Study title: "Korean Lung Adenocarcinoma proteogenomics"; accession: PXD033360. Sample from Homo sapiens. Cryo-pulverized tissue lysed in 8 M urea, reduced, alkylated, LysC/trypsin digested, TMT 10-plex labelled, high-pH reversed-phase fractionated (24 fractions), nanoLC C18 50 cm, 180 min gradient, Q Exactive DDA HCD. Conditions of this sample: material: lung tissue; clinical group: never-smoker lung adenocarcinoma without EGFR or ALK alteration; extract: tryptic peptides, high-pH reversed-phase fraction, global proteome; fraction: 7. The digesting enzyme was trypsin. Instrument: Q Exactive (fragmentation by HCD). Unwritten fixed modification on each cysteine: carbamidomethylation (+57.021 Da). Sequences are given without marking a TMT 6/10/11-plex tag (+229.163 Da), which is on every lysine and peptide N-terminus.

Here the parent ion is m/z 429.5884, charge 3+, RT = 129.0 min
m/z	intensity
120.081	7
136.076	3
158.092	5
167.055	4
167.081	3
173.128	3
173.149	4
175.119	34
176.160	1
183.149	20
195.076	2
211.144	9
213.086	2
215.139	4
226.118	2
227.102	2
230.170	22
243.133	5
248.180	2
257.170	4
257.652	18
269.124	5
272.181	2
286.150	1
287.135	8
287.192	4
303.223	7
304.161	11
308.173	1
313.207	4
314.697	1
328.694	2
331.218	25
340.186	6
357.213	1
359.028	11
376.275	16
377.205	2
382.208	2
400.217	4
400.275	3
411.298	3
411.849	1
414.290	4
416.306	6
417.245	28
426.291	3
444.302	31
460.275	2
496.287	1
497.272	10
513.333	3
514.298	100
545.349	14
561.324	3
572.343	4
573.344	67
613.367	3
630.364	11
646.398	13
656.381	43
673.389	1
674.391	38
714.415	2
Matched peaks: 514.30 y4; 573.34 b3; 656.38 b4-18; 674.39 b4; 175.12 y1; 444.30 b2; 417.25 y3; 331.22 b1; 230.17 cleaved tag; 183.15 internal PL-28; 257.65 y4^2+; 545.35 a3; 646.40 a4; 304.16 y2; 497.27 y4-17; 211.14 internal PL; 287.14 y2-17; 303.22 a1; 416.31 a2; 340.19 internal PLE; 158.09 y1-17; 243.13 internal LE; 400.22 y3-17; 215.14 internal LE-28; 426.29 b2-18; 613.37 y5; 714.42 y6; 496.29 y4-18; 286.15 y2-18
Putative peptide: TLETVPLER, 0.99
PTMs: only the fixed ones | Formula: C54[13C]4H100N13[15N]O18 | Precursor mass error: -0.8 ppm | Intensity explained: 81% | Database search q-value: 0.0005 | Source protein: Heterogeneous nuclear ribonucleoproteins A2/B1 (HNRNPA2B1, P22626) | Taxon: Homo sapiens